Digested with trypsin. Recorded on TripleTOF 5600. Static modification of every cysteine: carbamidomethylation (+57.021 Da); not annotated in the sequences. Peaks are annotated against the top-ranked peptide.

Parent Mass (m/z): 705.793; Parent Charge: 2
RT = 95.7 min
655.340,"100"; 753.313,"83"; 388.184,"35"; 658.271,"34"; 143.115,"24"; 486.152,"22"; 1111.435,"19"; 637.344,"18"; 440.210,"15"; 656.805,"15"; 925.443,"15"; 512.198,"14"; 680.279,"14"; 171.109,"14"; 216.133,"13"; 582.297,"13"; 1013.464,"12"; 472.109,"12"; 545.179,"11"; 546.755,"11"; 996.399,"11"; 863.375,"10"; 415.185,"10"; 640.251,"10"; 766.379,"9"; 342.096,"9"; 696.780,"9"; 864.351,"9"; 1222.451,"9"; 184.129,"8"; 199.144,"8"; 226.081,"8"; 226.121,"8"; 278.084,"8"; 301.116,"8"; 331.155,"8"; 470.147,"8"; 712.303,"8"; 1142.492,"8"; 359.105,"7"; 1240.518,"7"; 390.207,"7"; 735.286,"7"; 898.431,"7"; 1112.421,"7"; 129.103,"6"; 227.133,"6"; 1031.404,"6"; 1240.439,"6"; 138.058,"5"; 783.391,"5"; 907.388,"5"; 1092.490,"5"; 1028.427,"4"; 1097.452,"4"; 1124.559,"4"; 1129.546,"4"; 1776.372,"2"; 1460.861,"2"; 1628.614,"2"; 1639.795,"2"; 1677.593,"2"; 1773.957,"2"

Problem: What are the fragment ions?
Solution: 486.152 [y4], 753.313 [y7 +PGI], 996.399 [y9 +DQ], 1111.435 [y10 +D], 415.185 [b4], 658.271 [b6 +DQ], 925.443 [b9 +PGI], 129.103 [y1-H2O], 216.133 [y2-H3PO4], 331.155 [y3-H3PO4], 388.184 [y4-H3PO4], 655.340 [y7-H3PO4], 783.391 [y8-H3PO4], 863.375 [y8-H2O], 864.351 [y8-NH3], 898.431 [y9-H3PO4], 1013.464 [y10-H3PO4], 1142.492 [y11-H3PO4], 1222.451 [y11-H2O], 512.198 [b5-H2O], 640.251 [b6-H2O], 143.115 [a2], 656.805 [parent-H3PO4++], 696.780 [parent-H2O++], 226.121 [int QP]

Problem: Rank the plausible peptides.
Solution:
  GIEDDQPGIGDS(ph)K, probability 0.99